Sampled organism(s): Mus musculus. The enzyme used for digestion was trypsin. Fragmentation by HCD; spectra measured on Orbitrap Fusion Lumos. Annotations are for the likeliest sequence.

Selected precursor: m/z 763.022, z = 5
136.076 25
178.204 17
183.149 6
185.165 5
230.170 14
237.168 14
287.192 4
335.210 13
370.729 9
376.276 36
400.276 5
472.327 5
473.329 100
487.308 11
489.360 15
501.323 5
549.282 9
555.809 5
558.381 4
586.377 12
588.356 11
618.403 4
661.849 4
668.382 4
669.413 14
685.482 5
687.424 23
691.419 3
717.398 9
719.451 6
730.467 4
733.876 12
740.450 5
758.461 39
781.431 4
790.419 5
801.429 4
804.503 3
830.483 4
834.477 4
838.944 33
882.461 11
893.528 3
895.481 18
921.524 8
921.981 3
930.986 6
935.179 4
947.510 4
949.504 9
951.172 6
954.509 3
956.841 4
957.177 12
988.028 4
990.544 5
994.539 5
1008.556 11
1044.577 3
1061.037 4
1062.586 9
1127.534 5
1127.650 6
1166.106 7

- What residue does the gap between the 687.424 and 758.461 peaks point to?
  For a gap of 71.037, the match is alanine (A), with residue mass 71.037.

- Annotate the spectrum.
  * 376.276 = y1
* 473.329 = y2
* 237.168 = y2^2
* 588.356 = y3
* 717.398 = y4
* 830.483 = y5
* 1127.650 = y8
* 935.179 = y22^3
* 287.192 = b1
* 400.276 = b2
* 487.308 = b3
* 586.377 = b4
* 687.424 = b5
* 758.461 = b6
* 921.524 = b7
* 1008.556 = b8
* 895.481 = b22^3
* 956.841 = b24^3
* 994.539 = b25^3
* 669.413 = b5-H2O
* 740.450 = b6-H2O
* 990.544 = b8-H2O
* 949.504 = b17-NH3^2
* 558.381 = a4
* 730.467 = a6
* 893.528 = a7
* 136.076 = Imm-Y
* 230.170 = whole tag
* 957.177 = b24^3 M+1

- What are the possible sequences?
  (tmt)-GISVTAYSPLGSPDRPSAK(tmt)PEDPSLLEDPK(tmt)
Probability: 99%
Could also be: none

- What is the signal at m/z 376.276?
  m/z 376.276 is labelled y1, which refers to the last residue (K), charge 1+.

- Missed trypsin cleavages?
  No site was missed.

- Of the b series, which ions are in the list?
  b1, b2, b3, b4, b5, b6, b7, b8, b22, b24 and b25.

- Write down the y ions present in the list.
  y1, y2, y3, y4, y5, y8 and y22.